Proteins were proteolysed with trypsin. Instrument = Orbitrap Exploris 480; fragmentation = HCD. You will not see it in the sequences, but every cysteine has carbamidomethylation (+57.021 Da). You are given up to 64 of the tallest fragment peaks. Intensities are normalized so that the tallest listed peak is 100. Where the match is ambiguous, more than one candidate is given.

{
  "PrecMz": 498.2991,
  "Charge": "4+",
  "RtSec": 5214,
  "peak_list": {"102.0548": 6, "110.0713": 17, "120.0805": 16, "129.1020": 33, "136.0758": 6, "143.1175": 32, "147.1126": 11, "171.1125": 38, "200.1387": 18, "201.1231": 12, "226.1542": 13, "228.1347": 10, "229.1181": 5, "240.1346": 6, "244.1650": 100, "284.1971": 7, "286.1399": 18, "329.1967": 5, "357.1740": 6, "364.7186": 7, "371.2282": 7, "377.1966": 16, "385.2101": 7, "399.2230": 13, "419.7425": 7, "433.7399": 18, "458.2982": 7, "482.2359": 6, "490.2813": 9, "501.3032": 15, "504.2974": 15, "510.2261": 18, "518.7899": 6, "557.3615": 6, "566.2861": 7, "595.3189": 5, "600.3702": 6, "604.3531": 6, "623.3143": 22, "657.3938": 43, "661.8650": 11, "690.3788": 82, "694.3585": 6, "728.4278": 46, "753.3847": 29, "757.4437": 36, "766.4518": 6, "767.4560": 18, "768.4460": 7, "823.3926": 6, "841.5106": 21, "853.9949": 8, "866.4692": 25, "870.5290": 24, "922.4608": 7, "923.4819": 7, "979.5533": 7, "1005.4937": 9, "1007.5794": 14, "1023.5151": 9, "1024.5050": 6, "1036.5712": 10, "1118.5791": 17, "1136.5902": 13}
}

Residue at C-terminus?
Lysine, symbol K.

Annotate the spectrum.
147.1126 → y_1 +K
244.1650 → y_2 +P
501.3032 → y_4 +EK
600.3702 → y_5 +V
657.3938 → y_6 +G
329.1967 → y_6++
728.4278 → y_7 +A
364.7186 → y_7++
841.5106 → y_8 +L
853.9949 → y_15++
171.1125 → b_2 +LG
284.1971 → b_3 +I
1036.5712 → b_9
518.7899 → b_9++
129.1020 → y_1-H2O
226.1542 → y_2-H2O
661.8650 → y_12-H2O++
143.1175 → a_2
228.1347 → internal AGV
357.1740 → internal AGVE
753.3847 → internal PLREQE
102.0548 → Imm-E

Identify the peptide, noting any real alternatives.
1) LGIPLREQEILAGVEKPK | high, 99%
Likely co-fragmented peptide: IGDSIHIAEVTLPK, 3+, precursor 498.28. Ions: b_3 286.1399, y_4 458.2982, y_5 557.3615, b_6 623.3143, y_7 757.4437, y_8 870.5290, b_11 1136.5902